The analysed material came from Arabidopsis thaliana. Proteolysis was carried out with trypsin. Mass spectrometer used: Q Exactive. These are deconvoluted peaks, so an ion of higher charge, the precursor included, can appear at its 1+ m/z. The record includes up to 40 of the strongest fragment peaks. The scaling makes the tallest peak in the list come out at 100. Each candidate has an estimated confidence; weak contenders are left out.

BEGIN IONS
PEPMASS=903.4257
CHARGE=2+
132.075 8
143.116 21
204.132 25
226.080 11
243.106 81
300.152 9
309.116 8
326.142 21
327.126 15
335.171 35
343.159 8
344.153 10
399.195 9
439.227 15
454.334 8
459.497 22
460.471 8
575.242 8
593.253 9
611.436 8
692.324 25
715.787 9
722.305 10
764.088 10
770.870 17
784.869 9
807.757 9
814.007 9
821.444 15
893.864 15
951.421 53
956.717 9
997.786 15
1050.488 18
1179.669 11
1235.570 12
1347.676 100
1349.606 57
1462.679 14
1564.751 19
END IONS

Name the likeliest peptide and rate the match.
* NQTLNNAVMQVEEMGK: high, 99%

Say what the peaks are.
y2: 204.13
b2-NH3: 226.08
b2: 243.11
b3-H2O: 326.14
b3-NH3: 327.13
y3: 335.17
b3: 344.15
internal NNAV: 399.20
b4-H2O: 439.23
y5-H2O: 575.24
y5: 593.25
y6: 692.32
y8: 951.42
y9: 1050.49
y11: 1235.57
y12: 1349.61
y13: 1462.68